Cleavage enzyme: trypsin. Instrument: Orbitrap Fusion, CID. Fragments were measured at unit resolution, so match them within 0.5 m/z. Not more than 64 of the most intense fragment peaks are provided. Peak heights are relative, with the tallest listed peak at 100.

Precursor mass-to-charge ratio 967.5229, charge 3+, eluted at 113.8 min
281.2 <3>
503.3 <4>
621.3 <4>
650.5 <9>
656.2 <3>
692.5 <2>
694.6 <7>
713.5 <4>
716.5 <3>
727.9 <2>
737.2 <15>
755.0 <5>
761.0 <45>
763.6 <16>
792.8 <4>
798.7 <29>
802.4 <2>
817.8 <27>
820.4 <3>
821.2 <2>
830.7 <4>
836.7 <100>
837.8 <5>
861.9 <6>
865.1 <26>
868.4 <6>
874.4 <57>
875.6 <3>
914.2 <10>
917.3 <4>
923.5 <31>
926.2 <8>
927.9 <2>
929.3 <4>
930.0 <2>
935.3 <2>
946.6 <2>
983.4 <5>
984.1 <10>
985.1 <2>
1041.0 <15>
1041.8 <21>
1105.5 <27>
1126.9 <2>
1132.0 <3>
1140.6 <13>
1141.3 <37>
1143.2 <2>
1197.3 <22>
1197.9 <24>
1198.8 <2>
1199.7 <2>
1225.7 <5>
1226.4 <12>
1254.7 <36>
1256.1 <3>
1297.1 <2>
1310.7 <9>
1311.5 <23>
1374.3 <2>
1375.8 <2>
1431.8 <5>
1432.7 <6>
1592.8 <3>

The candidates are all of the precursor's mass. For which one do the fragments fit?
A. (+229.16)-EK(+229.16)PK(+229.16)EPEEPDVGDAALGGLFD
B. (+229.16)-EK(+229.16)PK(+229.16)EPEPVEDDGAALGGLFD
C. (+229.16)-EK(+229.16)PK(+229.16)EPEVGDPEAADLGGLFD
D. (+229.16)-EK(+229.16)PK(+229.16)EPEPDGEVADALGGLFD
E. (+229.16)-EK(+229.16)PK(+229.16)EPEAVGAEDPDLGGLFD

(+229.16)-EK(+229.16)PK(+229.16)EPEPVEDDGAALGGLFD, choice B. Number of matched b and y ions: 15 for A, 19 for B, 11 for C, 13 for D and 12 for E.

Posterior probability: 99%
Assignments:
b18^3+: 836.7
b19^3+: 874.4
b15^3+: 761.0
b18^2+: 1254.7
b20^3+: 923.5
b16^3+: 798.7
b17^3+: 817.8
b14^2+: 1105.5
b16^2+: 1197.3
b7^2+ or y8: 763.6
b12^2+: 1041.0
b14^3+: 737.2
b15^2+: 1140.6
b5^2+: 650.5
b19^2+: 1310.7
b10^2+: 926.2
b17^2+: 1225.7
y6: 621.3
b2: 716.5
y9: 820.4
y2: 281.2
y10: 935.3
y9-H2O: 802.4
y7: 692.5